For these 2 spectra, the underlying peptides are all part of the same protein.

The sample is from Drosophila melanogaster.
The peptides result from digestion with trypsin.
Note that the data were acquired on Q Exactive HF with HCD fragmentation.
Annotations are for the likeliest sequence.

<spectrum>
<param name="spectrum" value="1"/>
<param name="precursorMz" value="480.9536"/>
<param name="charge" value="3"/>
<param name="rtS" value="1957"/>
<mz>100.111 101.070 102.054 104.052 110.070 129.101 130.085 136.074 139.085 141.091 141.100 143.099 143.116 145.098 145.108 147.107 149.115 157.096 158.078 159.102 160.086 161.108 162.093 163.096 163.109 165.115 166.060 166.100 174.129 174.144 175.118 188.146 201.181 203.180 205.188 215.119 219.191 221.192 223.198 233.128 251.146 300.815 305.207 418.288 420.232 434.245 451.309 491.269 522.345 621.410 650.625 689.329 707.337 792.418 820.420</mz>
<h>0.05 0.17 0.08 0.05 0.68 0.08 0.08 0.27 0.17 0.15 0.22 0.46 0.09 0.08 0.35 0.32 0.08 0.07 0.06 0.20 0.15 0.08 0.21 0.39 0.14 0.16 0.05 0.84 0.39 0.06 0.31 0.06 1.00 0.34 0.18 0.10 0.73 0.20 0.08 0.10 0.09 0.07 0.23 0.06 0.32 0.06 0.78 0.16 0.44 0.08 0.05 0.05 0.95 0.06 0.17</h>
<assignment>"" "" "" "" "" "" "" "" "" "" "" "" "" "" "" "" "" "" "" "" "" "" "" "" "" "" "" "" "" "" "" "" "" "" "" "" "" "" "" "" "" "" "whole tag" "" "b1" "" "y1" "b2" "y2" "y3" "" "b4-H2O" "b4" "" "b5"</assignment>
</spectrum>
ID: [+304.2054]-DATDLVAK[+304.2054]
Est. probability: 99%

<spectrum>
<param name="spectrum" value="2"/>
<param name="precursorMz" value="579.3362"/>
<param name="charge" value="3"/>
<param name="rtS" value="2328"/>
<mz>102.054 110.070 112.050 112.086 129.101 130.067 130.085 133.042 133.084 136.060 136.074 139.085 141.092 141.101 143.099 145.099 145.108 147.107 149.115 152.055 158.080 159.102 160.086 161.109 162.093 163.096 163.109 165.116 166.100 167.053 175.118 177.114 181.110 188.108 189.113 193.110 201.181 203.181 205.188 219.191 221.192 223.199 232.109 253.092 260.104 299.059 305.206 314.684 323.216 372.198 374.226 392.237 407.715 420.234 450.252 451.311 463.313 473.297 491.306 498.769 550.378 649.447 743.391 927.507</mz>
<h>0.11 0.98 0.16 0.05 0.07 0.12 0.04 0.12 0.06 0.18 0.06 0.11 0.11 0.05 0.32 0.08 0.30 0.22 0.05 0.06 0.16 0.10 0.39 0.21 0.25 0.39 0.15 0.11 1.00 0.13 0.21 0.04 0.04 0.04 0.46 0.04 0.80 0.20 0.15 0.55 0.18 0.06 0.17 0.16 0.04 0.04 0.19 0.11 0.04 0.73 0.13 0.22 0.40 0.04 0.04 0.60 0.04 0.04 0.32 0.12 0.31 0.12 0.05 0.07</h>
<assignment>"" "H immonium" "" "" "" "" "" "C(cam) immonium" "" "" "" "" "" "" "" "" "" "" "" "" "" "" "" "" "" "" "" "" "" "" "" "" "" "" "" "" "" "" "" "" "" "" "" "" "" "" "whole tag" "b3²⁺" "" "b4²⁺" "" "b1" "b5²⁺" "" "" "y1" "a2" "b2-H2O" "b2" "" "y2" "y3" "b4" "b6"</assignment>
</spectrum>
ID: [+304.2054]-SVHDALC[+57.0215]VVK[+304.2054]
Est. probability: 99%

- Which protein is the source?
  T-complex protein 1 subunit alpha (CCT1, P12613).

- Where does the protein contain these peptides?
  SVHDALCVVK (394-403), DATDLVAK (462-469).

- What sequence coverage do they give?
  18 out of 557 residues (3%).